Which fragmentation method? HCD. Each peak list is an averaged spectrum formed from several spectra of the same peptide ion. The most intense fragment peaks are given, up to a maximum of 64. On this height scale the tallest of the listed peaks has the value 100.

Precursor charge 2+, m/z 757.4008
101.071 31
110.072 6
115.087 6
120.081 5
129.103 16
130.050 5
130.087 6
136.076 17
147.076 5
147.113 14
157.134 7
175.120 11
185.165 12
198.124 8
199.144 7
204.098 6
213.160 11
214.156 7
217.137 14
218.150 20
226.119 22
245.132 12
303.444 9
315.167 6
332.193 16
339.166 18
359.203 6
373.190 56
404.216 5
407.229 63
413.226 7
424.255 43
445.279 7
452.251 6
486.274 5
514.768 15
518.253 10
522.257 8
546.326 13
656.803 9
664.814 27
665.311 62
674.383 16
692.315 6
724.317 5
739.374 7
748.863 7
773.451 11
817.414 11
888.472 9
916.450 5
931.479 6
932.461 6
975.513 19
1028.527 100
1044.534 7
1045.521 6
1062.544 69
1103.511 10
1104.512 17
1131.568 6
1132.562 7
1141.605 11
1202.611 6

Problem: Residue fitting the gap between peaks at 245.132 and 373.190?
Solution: Measured gap 128.058 versus residue mass 128.059: a match to glutamine (Q).

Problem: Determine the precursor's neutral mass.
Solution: 1512.787 Da, which is the difference m/z − 1.00728 multiplied by 2.

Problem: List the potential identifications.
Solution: MLQIPQNYIHTR - firm

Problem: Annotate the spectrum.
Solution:
ion	m/z
imm. Q	101.071
imm. H	110.072
imm. Y	136.076
y1	175.120
a2	217.137
b2	245.132
b3	373.190
y3	413.226
b4	486.274
y8++	514.768
y7	931.479
y8	1028.527
y9	1141.605

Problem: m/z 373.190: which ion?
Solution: You are looking at b3 at m/z 373.190, which corresponds to the first 3 residues (MLQ), charge 1+.